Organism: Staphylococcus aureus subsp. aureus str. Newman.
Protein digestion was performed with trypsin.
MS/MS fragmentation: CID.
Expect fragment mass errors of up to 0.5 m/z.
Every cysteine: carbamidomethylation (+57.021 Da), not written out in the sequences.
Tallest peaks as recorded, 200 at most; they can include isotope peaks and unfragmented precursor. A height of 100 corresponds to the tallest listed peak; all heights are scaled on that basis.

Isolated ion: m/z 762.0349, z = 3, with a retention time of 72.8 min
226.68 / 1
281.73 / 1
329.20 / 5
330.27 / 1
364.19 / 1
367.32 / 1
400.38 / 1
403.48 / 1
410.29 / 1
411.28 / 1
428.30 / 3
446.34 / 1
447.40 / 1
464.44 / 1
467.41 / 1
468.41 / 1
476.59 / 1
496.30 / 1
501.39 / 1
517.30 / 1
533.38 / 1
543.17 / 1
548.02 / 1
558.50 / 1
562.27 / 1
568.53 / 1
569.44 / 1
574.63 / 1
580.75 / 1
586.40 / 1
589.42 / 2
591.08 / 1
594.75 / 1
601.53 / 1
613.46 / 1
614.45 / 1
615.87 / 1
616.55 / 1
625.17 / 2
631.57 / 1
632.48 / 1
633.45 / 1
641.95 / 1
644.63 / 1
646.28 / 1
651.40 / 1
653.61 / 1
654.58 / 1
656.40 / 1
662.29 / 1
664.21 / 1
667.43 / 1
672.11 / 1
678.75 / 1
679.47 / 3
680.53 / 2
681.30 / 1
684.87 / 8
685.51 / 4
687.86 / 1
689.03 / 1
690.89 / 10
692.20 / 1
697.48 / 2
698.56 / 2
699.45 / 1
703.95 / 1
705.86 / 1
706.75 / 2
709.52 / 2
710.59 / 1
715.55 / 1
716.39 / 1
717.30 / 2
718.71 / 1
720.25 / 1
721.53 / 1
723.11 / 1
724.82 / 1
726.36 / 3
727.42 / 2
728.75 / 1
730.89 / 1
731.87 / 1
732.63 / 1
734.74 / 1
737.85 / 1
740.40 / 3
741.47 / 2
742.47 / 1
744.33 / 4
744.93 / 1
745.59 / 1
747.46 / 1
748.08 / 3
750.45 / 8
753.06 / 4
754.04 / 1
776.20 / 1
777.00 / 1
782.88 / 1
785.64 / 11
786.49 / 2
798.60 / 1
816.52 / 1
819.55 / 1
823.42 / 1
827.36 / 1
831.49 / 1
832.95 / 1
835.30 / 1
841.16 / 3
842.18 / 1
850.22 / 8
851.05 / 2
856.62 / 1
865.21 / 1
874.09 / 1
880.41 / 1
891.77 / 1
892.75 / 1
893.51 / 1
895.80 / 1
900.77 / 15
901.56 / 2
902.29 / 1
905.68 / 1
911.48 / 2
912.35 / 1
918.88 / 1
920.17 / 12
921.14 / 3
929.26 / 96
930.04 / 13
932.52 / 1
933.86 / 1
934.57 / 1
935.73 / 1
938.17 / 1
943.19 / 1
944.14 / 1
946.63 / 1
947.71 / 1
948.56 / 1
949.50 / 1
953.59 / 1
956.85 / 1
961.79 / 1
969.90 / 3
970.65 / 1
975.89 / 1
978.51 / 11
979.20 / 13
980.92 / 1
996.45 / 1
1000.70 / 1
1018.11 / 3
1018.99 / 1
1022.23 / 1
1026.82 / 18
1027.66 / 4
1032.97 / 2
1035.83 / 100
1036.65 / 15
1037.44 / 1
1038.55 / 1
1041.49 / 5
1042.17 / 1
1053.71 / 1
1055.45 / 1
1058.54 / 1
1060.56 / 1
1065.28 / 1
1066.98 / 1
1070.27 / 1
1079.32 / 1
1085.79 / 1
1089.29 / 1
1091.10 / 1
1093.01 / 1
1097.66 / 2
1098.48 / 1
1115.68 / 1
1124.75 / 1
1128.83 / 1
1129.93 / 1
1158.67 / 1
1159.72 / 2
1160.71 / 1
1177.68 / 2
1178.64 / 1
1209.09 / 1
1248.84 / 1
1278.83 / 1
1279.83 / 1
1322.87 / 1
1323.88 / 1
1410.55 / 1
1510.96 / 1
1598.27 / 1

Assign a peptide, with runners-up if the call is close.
{"TINVGTEGTYAPFSFHDKDGK": "very strong, 99%"}

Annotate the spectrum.
329.20 b3+; 428.30 b4+; 625.17 y11++; 684.87 y19-H2O+++; 690.89 y19+++; 744.33 a8+; 748.08 y13-H2O++; 785.64 y14++; 841.16 y15-H2O++; 850.22 y15++; 900.77 y16++; 929.26 y17++; 978.51 y18++; 1026.82 y19-H2O++ or y19-NH3++; 1035.83 y19++

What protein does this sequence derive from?
Amino acid ABC transporter, amino acid-binding protein (NWMN_2313, A0A0H3KAB2), residues 34 to 54.

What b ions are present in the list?
b3 and b4.

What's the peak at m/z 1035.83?
The peak at m/z 1035.83 is y19++: the last 19 residues (NVGTEGTYAPFSFHDKDGK), charge 2+.

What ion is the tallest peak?
The ion at m/z 1035.83 is y19++, corresponding to the last 19 residues (NVGTEGTYAPFSFHDKDGK), charge 2+.